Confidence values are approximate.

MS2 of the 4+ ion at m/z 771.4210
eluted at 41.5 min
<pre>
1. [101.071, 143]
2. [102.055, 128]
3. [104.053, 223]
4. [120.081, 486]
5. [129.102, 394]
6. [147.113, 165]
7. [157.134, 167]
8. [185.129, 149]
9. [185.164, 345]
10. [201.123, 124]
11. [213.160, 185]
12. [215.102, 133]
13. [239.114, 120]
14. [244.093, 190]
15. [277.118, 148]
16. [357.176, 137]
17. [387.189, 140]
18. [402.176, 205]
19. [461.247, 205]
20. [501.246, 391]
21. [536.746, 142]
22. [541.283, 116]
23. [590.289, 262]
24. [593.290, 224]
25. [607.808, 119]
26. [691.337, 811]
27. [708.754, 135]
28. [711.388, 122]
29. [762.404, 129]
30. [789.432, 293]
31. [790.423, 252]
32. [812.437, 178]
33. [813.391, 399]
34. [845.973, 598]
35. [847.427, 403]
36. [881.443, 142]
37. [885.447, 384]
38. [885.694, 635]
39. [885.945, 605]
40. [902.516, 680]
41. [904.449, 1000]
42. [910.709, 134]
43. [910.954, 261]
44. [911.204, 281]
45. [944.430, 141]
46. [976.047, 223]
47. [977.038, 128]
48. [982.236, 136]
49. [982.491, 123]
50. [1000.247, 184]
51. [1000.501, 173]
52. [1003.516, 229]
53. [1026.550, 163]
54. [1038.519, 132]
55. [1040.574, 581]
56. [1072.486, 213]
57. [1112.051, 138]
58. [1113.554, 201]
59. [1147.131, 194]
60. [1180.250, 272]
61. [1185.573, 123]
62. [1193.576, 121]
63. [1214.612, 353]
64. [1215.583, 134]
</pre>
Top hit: GKGAVEGWVAVVRPGNILFEVGGVTESQAR
P(correct): 0.90
Modified residues: none
Precursor mass error: +6.1 ppm
Neutral mass: 3081.655 Da
Ions assigned:
<pre>
1. [101.071, 143] Q immonium
2. [102.055, 128] E immonium
3. [104.053, 223] none
4. [120.081, 486] F immonium
5. [129.102, 394] none
6. [147.113, 165] none
7. [157.134, 167] none
8. [185.129, 149] none
9. [185.164, 345] none
10. [201.123, 124] none
11. [213.160, 185] none
12. [215.102, 133] none
13. [239.114, 120] none
14. [244.093, 190] none
15. [277.118, 148] none
16. [357.176, 137] internal-GAVE
17. [387.189, 140] y7-NH3++
18. [402.176, 205] none
19. [461.247, 205] y4+
20. [501.246, 391] none
21. [536.746, 142] none
22. [541.283, 116] none
23. [590.289, 262] y5+
24. [593.290, 224] none
25. [607.808, 119] none
26. [691.337, 811] y6+
27. [708.754, 135] none
28. [711.388, 122] none
29. [762.404, 129] none
30. [789.432, 293] b16++
31. [790.423, 252] none
32. [812.437, 178] none
33. [813.391, 399] none
34. [845.973, 598] b17++
35. [847.427, 403] y8+
36. [881.443, 142] none
37. [885.447, 384] none
38. [885.694, 635] none
39. [885.945, 605] none
40. [902.516, 680] b18++
41. [904.449, 1000] y9+
42. [910.709, 134] none
43. [910.954, 261] none
44. [911.204, 281] none
45. [944.430, 141] none
46. [976.047, 223] b19++
47. [977.038, 128] none
48. [982.236, 136] none
49. [982.491, 123] none
50. [1000.247, 184] none
51. [1000.501, 173] none
52. [1003.516, 229] y10+
53. [1026.550, 163] none
54. [1038.519, 132] none
55. [1040.574, 581] b20++
56. [1072.486, 213] none
57. [1112.051, 138] none
58. [1113.554, 201] none
59. [1147.131, 194] b23++
60. [1180.250, 272] none
61. [1185.573, 123] none
62. [1193.576, 121] none
63. [1214.612, 353] none
64. [1215.583, 134] none
</pre>

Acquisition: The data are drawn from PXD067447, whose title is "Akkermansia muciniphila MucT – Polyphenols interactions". The sample originates from Akkermansia muciniphila ATCC BAA-835. Conditions of this sample: strain: MucT (ATCC BAA-835); material: cells; medium: basal medium; treatment: vehicle control; time: 12 h. Enzyme: trypsin. Instrument: Orbitrap Exploris 480 (fragmentation by HCD).